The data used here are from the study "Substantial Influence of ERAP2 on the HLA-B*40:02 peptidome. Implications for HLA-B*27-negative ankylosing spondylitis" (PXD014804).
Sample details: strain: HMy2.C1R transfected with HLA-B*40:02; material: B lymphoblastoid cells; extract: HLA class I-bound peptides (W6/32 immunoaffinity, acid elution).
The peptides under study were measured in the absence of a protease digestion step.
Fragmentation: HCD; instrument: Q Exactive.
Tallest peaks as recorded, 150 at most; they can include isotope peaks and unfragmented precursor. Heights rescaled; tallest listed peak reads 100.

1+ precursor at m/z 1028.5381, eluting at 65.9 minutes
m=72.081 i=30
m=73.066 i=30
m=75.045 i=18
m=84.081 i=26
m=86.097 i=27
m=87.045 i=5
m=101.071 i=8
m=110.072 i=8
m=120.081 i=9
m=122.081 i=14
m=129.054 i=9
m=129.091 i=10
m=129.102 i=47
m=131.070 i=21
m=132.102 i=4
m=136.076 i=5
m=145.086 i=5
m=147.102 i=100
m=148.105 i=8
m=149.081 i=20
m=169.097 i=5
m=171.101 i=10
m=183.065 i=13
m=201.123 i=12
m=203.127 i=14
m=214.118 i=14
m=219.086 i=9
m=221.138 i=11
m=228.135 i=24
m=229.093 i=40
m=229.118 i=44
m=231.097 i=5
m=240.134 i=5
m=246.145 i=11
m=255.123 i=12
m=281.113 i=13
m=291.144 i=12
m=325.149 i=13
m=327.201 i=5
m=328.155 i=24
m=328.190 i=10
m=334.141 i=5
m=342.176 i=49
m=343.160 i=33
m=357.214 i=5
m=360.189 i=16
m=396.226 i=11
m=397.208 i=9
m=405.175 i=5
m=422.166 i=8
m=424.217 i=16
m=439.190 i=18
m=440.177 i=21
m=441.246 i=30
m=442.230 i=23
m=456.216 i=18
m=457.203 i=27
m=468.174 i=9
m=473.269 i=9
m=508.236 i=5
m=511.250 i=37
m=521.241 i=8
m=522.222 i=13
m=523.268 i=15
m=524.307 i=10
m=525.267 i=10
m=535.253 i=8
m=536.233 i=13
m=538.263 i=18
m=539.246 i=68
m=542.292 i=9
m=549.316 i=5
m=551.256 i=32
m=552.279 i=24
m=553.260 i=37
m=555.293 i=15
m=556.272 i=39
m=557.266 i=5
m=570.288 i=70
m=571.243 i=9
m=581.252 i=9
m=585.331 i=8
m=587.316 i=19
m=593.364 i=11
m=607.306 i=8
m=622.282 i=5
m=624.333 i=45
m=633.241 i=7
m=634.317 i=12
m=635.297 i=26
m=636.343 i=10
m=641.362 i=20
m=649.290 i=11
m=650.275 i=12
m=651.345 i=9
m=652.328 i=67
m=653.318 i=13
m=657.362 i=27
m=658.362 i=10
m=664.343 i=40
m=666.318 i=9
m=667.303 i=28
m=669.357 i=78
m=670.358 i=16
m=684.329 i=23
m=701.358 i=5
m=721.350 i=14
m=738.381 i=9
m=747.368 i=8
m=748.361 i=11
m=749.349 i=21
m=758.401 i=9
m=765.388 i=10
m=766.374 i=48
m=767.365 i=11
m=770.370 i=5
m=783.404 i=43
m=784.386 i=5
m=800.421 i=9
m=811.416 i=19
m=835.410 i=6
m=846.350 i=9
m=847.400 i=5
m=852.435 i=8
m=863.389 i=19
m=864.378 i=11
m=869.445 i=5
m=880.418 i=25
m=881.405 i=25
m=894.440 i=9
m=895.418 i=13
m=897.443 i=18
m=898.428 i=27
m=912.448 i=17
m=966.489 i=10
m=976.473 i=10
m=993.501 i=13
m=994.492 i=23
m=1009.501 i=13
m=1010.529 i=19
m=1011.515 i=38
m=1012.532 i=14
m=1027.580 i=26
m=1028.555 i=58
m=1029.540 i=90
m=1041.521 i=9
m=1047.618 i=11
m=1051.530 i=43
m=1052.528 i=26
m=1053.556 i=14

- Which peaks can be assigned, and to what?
  132.102  y1
246.145  y2
360.189  y3
473.269  y4
587.316  y5
701.358  y6
800.421  y7
229.118  b2
328.190  b3
442.230  b4
556.272  b5
669.357  b6
783.404  b7
897.443  b8
228.135  y2-18
342.176  y3-18
570.288  y5-17
684.329  y6-17
912.448  y8-17
424.217  b4-18
538.263  b5-18
539.246  b5-17
651.345  b6-18
652.328  b6-17
765.388  b7-18
766.374  b7-17
880.418  b8-17
201.123  a2
641.362  a6
869.445  a8
1010.529  precursor-18
1011.515  precursor-17
325.149  internal EVN-18
343.160  internal EVN
441.246  internal VNNL
457.203  internal EVNN
72.081  V immonium
86.097  L/I immonium
670.358  b6 13C

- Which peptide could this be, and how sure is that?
  VEVNNLNNL (0.99)

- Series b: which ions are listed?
  b2, b3, b4, b5, b6, b7 and b8.

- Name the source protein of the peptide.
  Eukaryotic translation initiation factor 4E-binding protein 2 (EIF4EBP2, Q13542), residues 93 to 101.